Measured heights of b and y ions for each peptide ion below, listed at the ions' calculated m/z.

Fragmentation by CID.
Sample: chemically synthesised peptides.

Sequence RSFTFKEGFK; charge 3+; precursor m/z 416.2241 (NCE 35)
{122.574, 1} b2++
{147.113, 19} y1
{176.105, 1} y3++
{196.108, 1} b3++
{244.140, 8} b2
{246.632, 3} b4++
{294.181, 8} y2
{304.674, 14} y5++
{320.166, 1} b5++
{351.203, 42} y3
{378.208, 18} y6++
{384.214, 5} b6++
{391.209, 41} b3
{428.732, 5} y7++
{448.735, 45} b7++
{477.246, 11} b8++
{480.245, 88} y4
{492.257, 73} b4
{502.266, 3} y8++
{545.782, 4} y9++
{550.780, 28} b9++
{608.340, 44} y5
{639.325, 100} b5
{755.409, 13} y6
{767.420, 9} b6
{856.456, 1} y7
{896.462, 1} b7
{953.484, 1} b8
{1003.525, 1} y8
{1090.557, 1} y9

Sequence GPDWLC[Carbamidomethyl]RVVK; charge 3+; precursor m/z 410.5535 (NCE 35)
{147.113, 3} y1
{155.081, 9} b2
{173.128, 1} y3++
{246.181, 1} y2
{251.179, 1} y4++
{270.108, 9} b3
{331.194, 9} y5++
{345.250, 1} y3
{387.736, 28} y6++
{443.205, 1} b7++
{456.188, 3} b4
{480.776, 49} y7++
{492.740, 33} b8++
{501.351, 3} y4
{538.289, 100} y8++
{542.274, 11} b9++
{569.272, 2} b5
{586.816, 11} y9++
{661.381, 1} y5
{729.302, 1} b6
{774.465, 1} y6
{885.404, 1} b7
{984.472, 1} b8

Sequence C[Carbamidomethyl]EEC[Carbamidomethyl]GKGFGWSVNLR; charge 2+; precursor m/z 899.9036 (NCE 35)
{288.203, 3} y2
{290.081, 5} b2
{402.246, 8} y3
{411.149, 2} b7++
{416.227, 4} y7++
{419.123, 9} b3
{501.314, 6} y4
{513.194, 5} b9++
{518.272, 1} y9++
{579.154, 7} b4
{582.320, 3} y10++
{588.346, 28} y5
{606.234, 1} b10++
{636.175, 5} b5
{649.750, 3} b11++
{690.846, 18} y12++
{699.284, 4} b12++
{755.367, 15} y13++
{756.306, 5} b13++
{764.270, 8} b6
{774.426, 16} y6
{819.888, 1} y14++
{821.292, 6} b7
{831.447, 45} y7
{968.360, 12} b8
{978.516, 20} y8
{1025.381, 4} b9
{1035.537, 100} y9
{1163.632, 9} y10
{1211.461, 9} b10
{1220.653, 22} y11
{1298.493, 4} b11
{1380.684, 13} y12
{1397.561, 3} b12
{1509.727, 4} y13
{1511.604, 2} b13
{1624.688, 4} b14
{1638.769, 1} y14

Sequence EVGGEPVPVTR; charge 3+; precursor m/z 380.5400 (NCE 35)
{175.119, 1} y1
{188.121, 1} y3++
{229.118, 1} b2
{236.648, 100} y4++
{276.167, 1} y2
{286.140, 1} b3
{286.182, 1} y5++
{334.708, 58} y6++
{343.161, 1} b4
{375.235, 2} y3
{399.229, 1} y7++
{427.740, 1} y8++
{456.251, 15} y9++
{472.204, 83} b5
{472.288, 83} y4
{505.785, 1} y10++
{569.257, 11} b6
{571.356, 1} y5
{668.325, 37} b7
{668.409, 37} y6

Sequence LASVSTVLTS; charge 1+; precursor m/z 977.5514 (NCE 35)
{320.182, 2} y3
{371.229, 4} b4
{419.250, 3} y4
{458.261, 4} b5
{520.298, 4} y5
{559.309, 14} b6
{607.330, 22} y6
{658.377, 50} b7
{706.398, 55} y7
{771.461, 53} b8
{793.430, 73} y8
{864.467, 2} y9
{872.509, 100} b9

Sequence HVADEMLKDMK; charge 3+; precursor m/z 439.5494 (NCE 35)
{147.113, 3} y1
{197.094, 1} y3++
{212.103, 1} b4++
{237.135, 4} b2
{261.141, 2} y4++
{276.624, 1} b5++
{278.153, 50} y2
{308.172, 1} b3
{317.683, 1} y5++
{342.145, 1} b6++
{383.204, 2} y6++
{393.180, 1} y3
{398.687, 1} b7++
{423.199, 8} b4
{447.725, 4} y7++
{462.734, 2} b8++
{505.238, 1} y8++
{520.247, 100} b9++
{540.757, 8} y9++
{552.241, 4} b5
{585.768, 4} b10++
{590.291, 6} y10++
{634.359, 2} y5
{683.282, 3} b6
{765.400, 1} y6
{796.366, 4} b7
{894.442, 1} y7
{924.461, 1} b8
{1080.506, 1} y9

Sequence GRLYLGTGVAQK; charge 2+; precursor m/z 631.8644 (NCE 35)
{214.130, 5} b2
{275.171, 11} y2
{302.177, 1} y6++
{327.214, 4} b3
{346.208, 33} y3
{381.219, 1} b7++
{387.229, 3} y8++
{409.730, 3} b8++
{445.277, 18} y4
{459.264, 6} b9++
{490.277, 17} b4
{494.782, 4} b10++
{502.298, 16} y5
{525.303, 1} y10++
{558.812, 5} b11++
{603.346, 46} y6
{603.354, 46} y11++
{603.361, 46} b5
{660.367, 45} y7
{660.383, 45} b6
{761.430, 20} b7
{773.452, 18} y8
{818.452, 35} b8
{917.520, 94} b9
{936.515, 10} y9
{988.557, 100} b10
{1049.599, 16} y10
{1116.616, 72} b11